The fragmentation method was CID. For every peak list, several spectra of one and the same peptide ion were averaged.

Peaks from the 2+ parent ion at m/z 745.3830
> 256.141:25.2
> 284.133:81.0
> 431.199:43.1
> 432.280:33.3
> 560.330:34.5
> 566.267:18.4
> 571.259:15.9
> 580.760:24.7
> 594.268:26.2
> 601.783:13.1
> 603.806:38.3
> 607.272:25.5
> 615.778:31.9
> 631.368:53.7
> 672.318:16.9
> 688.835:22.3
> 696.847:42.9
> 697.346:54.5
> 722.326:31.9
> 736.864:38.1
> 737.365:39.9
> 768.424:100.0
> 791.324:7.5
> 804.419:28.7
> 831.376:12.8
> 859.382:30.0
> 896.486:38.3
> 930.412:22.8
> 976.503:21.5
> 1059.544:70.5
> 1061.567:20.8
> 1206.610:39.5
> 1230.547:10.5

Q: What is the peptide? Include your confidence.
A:
#1 PWFYQHAQTALK (near certain)

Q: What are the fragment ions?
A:
ion	m/z
y7	768.424
b2	284.133
y9	1059.544
y11²⁺ 13C	697.346
y6	631.368
b3	431.199
y11²⁺	696.847
parent-NH3²⁺ 13C	737.365
y10	1206.610
y8	896.486
y10²⁺	603.806
parent-NH3²⁺	736.864
y5	560.330
y4	432.280
b10²⁺	615.778
b5	722.326
b6	859.382
b4	594.268
b10-NH3²⁺	607.272
a2	256.141
b7	930.412
a4	566.267
b11²⁺	672.318
b9-H2O²⁺	571.259
a6	831.376
b10	1230.547

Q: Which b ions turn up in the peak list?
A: b2, b3, b4, b5, b6, b7, b10 and b11.

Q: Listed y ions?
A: y4, y5, y6, y7, y8, y9, y10 and y11.

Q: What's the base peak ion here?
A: The peak at m/z 768.424 belongs to y7, i.e. the last 7 residues (HAQTALK), charge 1+.